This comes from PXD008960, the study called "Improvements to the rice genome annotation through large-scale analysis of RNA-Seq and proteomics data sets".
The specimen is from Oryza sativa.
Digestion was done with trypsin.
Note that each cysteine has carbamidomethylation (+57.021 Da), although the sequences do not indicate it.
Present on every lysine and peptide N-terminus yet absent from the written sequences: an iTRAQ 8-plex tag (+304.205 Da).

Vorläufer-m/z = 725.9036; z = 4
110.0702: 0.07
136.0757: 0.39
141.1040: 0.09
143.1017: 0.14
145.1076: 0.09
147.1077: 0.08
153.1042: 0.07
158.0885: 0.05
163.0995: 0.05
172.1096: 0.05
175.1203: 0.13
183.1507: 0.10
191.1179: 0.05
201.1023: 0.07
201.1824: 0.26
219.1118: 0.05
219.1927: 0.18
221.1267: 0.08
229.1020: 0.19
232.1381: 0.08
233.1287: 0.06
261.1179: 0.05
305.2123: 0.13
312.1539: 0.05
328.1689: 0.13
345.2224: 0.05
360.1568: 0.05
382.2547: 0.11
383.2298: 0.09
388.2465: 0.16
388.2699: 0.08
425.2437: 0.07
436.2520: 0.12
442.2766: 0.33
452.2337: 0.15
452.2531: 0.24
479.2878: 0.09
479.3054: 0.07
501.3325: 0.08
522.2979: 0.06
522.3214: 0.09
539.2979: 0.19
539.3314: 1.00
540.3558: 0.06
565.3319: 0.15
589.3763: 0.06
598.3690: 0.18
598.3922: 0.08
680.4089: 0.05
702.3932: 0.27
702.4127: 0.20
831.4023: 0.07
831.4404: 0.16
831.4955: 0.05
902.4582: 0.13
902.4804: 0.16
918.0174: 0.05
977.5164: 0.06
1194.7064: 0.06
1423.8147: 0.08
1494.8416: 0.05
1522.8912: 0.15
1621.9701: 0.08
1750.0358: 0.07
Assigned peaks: 175.1203 y(1) | 232.1381 y(2) | 345.2224 y(3) | 442.2766 y(4) | 539.3314 y(5) | 702.3932 y(6) | 831.4404 y(7) | 436.2520 b(1) | 425.2437 y(4)-NH3 | 522.2979 y(5)-NH3 | 328.1689 internal PMV | 136.0757 Y immonium | 305.2123 whole tag
Interpretation: MIPTKPMVVETFSEYPPLGR, fairly high, 90%
Modified residues: only the fixed ones
Molecular formula: C119[13C]14H214N30[15N]2O35S2
Mass error: +1.8 ppm
Share of listed intensity explained: 37%
Bond coverage: 8 of 19
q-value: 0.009
Observed mass: 2899.585 Da
Order not shown by the fragments: I2-S13